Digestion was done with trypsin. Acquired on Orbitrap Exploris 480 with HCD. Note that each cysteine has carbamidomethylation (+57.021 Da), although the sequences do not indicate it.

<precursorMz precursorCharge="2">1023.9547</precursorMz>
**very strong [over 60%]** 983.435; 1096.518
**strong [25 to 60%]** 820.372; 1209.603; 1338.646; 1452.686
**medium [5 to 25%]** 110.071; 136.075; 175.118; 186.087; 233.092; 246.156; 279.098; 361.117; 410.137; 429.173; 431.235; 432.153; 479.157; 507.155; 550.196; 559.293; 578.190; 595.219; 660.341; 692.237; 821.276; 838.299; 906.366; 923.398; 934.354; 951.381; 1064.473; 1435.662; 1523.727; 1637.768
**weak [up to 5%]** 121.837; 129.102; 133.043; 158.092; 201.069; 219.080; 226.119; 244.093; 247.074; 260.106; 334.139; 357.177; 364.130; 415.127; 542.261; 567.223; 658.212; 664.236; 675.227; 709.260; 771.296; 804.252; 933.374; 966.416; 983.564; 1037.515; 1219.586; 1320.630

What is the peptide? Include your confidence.
YN(deam)MNANEILYCTQGQAR
Confidence: 98%

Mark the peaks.
immonium C(cam) = 133.043 | immonium Y = 136.075 | y1-17 = 158.092 | y1 = 175.118 | int(NA) = 186.087 | int(N(deam)M-28) = 219.080 | int(NE) = 244.093 | y2 = 246.156 | int(N(deam)M) = 247.074 | b2 = 279.098 | int(NEI) = 357.177 | int(N(deam)MN) = 361.117 | b3 = 410.137 | int(NANE) = 429.173 | y4 = 431.235 | int(N(deam)MNA) = 432.153 | b4-17 = 507.155 | y5 = 559.293 | a5 = 567.223 | b5-17 = 578.190 | b5 = 595.219 | y6 = 660.341 | b6-17 = 692.237 | b6 = 709.260 | y7 = 820.372 | b7-17 = 821.276 | b7 = 838.299 | b8-18 = 933.374 | b8-17 = 934.354 | b8 = 951.381 | y8-17 = 966.416 | y8 = 983.435 | b9 = 1064.473 | y9 = 1096.518 | y10 = 1209.603 | y11-18 = 1320.630 | y11 = 1338.646 | y12-17 = 1435.662 | y12 = 1452.686 | y13 = 1523.727 | y14 = 1637.768